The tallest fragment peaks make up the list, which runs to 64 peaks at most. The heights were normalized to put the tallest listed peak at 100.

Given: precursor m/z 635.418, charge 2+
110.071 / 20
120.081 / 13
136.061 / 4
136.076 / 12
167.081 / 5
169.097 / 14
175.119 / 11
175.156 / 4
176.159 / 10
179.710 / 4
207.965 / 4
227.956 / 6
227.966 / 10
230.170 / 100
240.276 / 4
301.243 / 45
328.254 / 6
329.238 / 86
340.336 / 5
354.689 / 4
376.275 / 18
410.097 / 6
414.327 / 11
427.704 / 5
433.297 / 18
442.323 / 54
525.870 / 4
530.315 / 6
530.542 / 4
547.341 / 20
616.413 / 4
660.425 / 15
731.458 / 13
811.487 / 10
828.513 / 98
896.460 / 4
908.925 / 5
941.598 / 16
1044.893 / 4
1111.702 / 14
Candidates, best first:
  [TMT6plex]-VIPALNGK[TMT6plex] | 99%
Modifications: a TMT 6/10/11-plex tag on the N-terminus and a TMT 6/10/11-plex tag on K8
Calculated monoisotopic mass: 1268.8222 Da
Observed mass: 1268.821 Da
Residues the ladder does not order: none
Fragment ions: y1 at 376.275, y2 at 433.297, y3 at 547.341, y4 at 660.425, y5 at 731.458, y6 at 828.513, y7 at 941.598, b1 at 329.238, b2 at 442.323, y3-NH3 at 530.315, y6-NH3 at 811.487, a1 at 301.243, a2 at 414.327, PA internal at 169.097, cleaved tag at 230.170

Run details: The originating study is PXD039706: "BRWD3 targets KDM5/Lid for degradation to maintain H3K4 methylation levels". The sample comes from Drosophila melanogaster. Sample conditions: material: embryos; time: 18-24 h after egg laying; extract: anti-HA immunoprecipitation; mixed conditions: BRWD3-HA IP and Oregon-R control IP, 3 replicates each. Proteins were cut into peptides with trypsin. Peptides were fragmented with HCD and the spectra were recorded on Orbitrap Fusion.